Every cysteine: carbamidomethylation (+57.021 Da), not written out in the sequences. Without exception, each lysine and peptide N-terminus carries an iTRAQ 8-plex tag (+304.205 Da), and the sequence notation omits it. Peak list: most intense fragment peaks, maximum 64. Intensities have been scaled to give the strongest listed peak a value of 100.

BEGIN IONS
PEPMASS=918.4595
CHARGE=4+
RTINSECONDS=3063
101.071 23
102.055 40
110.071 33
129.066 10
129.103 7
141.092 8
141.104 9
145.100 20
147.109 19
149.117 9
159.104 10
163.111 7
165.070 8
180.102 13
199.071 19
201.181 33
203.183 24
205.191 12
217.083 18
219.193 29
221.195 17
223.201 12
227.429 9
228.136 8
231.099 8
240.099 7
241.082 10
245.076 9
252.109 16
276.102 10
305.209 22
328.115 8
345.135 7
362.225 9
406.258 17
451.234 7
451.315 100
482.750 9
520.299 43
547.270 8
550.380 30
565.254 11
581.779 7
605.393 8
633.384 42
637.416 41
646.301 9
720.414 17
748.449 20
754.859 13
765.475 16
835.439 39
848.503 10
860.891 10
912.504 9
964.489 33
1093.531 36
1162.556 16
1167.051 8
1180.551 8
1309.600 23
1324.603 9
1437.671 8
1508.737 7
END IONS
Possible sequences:
1. TNISDEESEQATEMLVHNAQNLM(+15.99)QSVK (fairly high)
Mods: oxidation on M23
Chemical formula: C138[13C]14H252N42[15N]2O56S2
Mass error: +0.4 ppm
Intensity explained: 64%
Order not fixed by the main ion series: A11-N18, A19-L22
Peak annotations: 451.315 (y1), 520.299 (b2), 633.384 (b3), 637.416 (y3), 102.055 (imm E), 835.439 (b5), 1093.531 (b7), 110.071 (imm H), 964.489 (b6), 550.380 (y2), 101.071 (imm Q), 1309.600 (b9), 305.209 (intact tag), 748.449 (y4-NH3), 199.071 (int. ES-H2O), 217.083 (int. ES), 720.414 (b4), 406.258 (b1), 765.475 (y4), 252.109 (int. HN), 1162.556 (b8-H2O), 276.102 (int. M(+15.99)Q), 245.076 (int. DE), 912.504 (y5), 605.393 (a3), 1180.551 (b8), 1437.671 (b10), 1167.051 (b18²⁺), 231.099 (int. TE)

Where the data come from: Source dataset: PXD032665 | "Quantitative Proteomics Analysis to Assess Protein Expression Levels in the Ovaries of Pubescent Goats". Species: Capra hircus. Experimental condition: strain: Anhui white goat; material: ovary; itraq mix: prepubertal and pubertal ovaries. Enzymatic digestion was performed using trypsin. MS instrument: Q Exactive HF.